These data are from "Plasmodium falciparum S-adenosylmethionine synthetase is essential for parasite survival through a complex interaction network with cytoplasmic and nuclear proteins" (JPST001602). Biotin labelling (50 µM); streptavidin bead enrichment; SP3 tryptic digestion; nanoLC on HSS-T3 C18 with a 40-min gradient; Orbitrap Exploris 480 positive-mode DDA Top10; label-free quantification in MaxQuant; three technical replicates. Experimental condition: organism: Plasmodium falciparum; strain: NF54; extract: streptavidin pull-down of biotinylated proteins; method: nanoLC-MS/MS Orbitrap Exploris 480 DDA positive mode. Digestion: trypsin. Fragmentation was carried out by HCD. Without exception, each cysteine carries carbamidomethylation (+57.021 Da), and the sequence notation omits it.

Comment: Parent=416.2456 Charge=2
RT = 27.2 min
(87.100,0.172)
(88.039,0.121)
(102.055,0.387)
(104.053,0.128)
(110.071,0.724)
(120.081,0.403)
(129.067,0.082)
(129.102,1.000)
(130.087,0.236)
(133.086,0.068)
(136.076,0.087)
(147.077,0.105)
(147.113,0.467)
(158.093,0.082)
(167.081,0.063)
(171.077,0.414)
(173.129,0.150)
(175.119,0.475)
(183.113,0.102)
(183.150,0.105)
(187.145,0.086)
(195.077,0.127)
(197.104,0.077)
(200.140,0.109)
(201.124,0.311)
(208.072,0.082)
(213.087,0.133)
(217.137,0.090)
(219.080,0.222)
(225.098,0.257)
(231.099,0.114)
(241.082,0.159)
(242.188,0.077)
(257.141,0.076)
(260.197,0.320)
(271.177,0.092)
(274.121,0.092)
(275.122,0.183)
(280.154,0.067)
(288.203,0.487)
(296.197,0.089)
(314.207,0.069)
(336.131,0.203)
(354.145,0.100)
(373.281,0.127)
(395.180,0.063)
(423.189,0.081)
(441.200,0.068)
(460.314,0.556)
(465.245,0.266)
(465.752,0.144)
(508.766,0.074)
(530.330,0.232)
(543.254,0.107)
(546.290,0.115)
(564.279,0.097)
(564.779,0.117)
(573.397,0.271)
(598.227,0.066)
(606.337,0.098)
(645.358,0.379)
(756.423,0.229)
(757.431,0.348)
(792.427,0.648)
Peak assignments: 102.06 a1; 129.10 y1-H2O; 130.09 y1-NH3; 147.11 y1; 231.10 a2; 241.08 b2-H2O; 242.19 y2-H2O; 260.20 y2; 296.20 int LSL-H2O; 314.21 int LSL; 373.28 y3; 441.20 b4-H2O; 460.31 y4; 573.40 y5
Plausible peptides:
- EELSLLK | about even
- EEISLIK | about even
I/L variants: identical fragment masses.
Precursor neutral mass: 830.477 Da